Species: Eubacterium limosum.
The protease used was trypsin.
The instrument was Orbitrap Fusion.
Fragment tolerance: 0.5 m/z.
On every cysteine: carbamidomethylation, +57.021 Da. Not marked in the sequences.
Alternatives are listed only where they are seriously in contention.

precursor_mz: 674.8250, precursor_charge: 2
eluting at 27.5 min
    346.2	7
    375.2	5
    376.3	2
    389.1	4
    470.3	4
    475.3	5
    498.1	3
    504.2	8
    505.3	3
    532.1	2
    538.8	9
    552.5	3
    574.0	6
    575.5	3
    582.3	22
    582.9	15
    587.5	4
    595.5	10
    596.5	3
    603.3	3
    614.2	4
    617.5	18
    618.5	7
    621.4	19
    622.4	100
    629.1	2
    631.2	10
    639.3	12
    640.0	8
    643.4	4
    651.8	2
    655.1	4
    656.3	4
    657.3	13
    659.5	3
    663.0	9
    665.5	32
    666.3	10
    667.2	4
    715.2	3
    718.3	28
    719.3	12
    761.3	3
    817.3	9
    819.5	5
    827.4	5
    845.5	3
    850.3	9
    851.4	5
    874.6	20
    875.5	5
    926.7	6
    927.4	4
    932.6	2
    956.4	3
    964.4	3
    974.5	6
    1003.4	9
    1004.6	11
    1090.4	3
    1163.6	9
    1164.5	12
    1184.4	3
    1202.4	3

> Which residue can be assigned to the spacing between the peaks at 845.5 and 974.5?
The match is glutamate (E): gap 129.0, residue mass 129.0.

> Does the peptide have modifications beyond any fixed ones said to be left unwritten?
No, none.

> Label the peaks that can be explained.
y3 at 375.2 | y6 at 718.3 | y7 at 817.3 | y8 at 874.6 | y9 at 1003.4 | y10 at 1163.6 | y10^2 at 582.3 | b3 at 346.2 | b4 at 475.3 | b5 at 532.1 | b6 at 631.2 | b8 at 845.5 | b9 at 974.5 | b11 at 1202.4 | b6-NH3 at 614.2 | b7-NH3 at 715.2 | b8-H2O at 827.4 | b9-H2O at 956.4 | b11-H2O at 1184.4 | a6 at 603.3 | y5 or y11^2 at 617.5 | parent-H2O^2 at 665.5 | y6+i at 719.3 | y8+i at 875.5

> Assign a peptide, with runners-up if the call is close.
NACEGVTIEDLK [firm]

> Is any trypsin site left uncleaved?
It has none.

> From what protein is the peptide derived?
Cyclase (B2M23_15060, A0AAC9W3K7), residues 85 to 96 (other genes whose proteins hold it: 1).

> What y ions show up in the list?
y3, y6, y7, y8, y9 and y10.

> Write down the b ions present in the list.
b3, b4, b5, b6, b8, b9 and b11.